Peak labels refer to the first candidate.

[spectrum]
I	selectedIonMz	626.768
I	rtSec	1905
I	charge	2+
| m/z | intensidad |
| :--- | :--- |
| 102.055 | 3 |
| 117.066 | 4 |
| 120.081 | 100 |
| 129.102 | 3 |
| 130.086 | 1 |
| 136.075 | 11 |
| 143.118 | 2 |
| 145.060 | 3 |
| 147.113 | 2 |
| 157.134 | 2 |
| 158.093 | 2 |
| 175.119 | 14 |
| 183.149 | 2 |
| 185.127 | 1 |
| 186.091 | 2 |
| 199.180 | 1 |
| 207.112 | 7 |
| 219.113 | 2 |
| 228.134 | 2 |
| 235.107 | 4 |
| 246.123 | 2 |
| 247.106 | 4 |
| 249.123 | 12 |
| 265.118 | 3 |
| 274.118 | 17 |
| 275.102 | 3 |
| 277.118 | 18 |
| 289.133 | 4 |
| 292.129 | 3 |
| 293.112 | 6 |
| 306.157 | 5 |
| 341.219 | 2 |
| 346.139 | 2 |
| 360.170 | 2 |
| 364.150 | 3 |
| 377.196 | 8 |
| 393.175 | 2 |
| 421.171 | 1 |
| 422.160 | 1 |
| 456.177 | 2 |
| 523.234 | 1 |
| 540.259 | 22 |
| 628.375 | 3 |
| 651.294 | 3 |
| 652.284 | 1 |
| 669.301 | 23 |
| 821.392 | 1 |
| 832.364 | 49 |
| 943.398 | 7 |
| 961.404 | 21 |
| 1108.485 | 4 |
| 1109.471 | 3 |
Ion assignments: [(175.119, "y(1)"), (306.157, "y(2)"), (377.196, "y(3)"), (540.259, "y(4)"), (669.301, "y(5)"), (832.364, "y(6)"), (961.404, "y(7)"), (145.060, "b(2)"), (292.129, "b(3)"), (421.171, "b(4)"), (158.093, "y(1)-NH3"), (289.133, "y(2)-NH3"), (360.170, "y(3)-NH3"), (523.234, "y(4)-NH3"), (651.294, "y(5)-H2O"), (943.398, "y(7)-H2O"), (274.118, "b(3)-H2O"), (117.066, "a(2)"), (393.175, "a(4)"), (207.112, "internal-SF-CO"), (235.107, "internal-SF"), (249.123, "internal-FE-CO"), (265.118, "internal-EY-CO"), (275.102, "internal-EY-H2O"), (277.118, "internal-FE"), (293.112, "internal-EY"), (346.139, "internal-SFE-H2O"), (364.150, "internal-SFE"), (456.177, "internal-YEY"), (102.055, "E immonium"), (120.081, "F immonium"), (136.075, "Y immonium")]
Top candidate: GSFEYEYAMR, 99%
Elemental formula: C56H77N13O18S; Monoisotopic mass: 1251.5230 Da; Bond coverage: 8 of 9; Protein match: Non-POU domain-containing octamer-binding protein (NONO, Q15233); Organism: Homo sapiens; Order not shown by the fragments: G1-S2

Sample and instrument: Organism of origin: Homo sapiens. Tandem mass spectra were obtained by HCD.